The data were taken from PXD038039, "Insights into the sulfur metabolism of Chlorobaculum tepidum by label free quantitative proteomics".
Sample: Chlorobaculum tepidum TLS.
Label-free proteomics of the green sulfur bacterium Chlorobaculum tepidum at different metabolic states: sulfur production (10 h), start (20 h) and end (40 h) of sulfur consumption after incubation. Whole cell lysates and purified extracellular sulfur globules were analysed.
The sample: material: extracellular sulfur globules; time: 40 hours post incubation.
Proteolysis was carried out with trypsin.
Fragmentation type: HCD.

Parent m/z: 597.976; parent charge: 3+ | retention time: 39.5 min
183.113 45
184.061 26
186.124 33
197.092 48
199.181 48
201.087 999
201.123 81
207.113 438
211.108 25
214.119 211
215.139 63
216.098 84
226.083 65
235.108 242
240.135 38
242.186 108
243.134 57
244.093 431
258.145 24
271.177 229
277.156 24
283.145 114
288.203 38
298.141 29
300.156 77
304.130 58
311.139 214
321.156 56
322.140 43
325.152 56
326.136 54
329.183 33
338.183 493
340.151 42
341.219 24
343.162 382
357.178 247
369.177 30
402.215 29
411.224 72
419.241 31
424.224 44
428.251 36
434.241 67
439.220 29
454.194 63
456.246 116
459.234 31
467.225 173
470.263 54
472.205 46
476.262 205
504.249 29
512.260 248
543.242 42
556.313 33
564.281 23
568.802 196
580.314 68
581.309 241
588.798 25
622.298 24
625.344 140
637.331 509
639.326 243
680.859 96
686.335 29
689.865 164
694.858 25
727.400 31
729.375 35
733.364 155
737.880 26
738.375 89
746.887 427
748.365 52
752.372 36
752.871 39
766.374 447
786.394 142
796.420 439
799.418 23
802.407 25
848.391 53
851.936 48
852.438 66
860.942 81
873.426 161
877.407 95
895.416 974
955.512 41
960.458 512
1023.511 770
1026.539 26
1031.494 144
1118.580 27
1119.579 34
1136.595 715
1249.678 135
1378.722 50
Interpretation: AEVNEILKEEGLEYR (confidence 99%)
Formula: C78H126N20O28
Theoretical neutral mass: 1790.9050 Da
Bond coverage: 13 of 14
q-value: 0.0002
Source protein: Succinate/fumarate oxidoreductase, putative (CT2040, Q8KAW1)
Measured neutral mass: 1790.906 Da
Marked peaks: {"201.087": "b2+", "895.416": "y7+", "1023.511": "y8+", "1136.595": "y9+", "637.331": "y5+", "338.183": "y2+", "766.374": "y6+", "796.420": "y13++", "244.093": "NE internal", "746.887": "y12++", "343.162": "EVN internal", "512.260": "y8++", "357.178": "NEI internal", "214.119": "VN internal", "568.802": "y9++", "467.225": "y3+", "689.865": "y11++", "625.344": "y10++", "1249.678": "y10+", "456.246": "VNEI internal", "242.186": "LK internal", "680.859": "y11-H2O++", "877.407": "y7-H2O+", "738.375": "y12-NH3++", "216.098": "NE-CO internal", "860.942": "y14++", "300.156": "b3+", "580.314": "y4+", "852.438": "y14-H2O++ isotope", "226.083": "NE-H2O internal", "215.139": "EI-CO internal", "243.134": "EI internal", "321.156": "y2-NH3+", "325.152": "EVN-H2O internal", "470.263": "NEIL internal", "748.365": "y6-H2O+", "1378.722": "y11+", "851.936": "y14-H2O++", "472.205": "EVNE internal", "543.242": "b5+", "240.135": "KE-H2O internal", "1119.579": "y9-NH3+", "186.124": "VN-CO internal", "1118.580": "y9-H2O+", "1026.539": "b9+", "737.880": "y12-H2O++", "258.145": "KE internal"}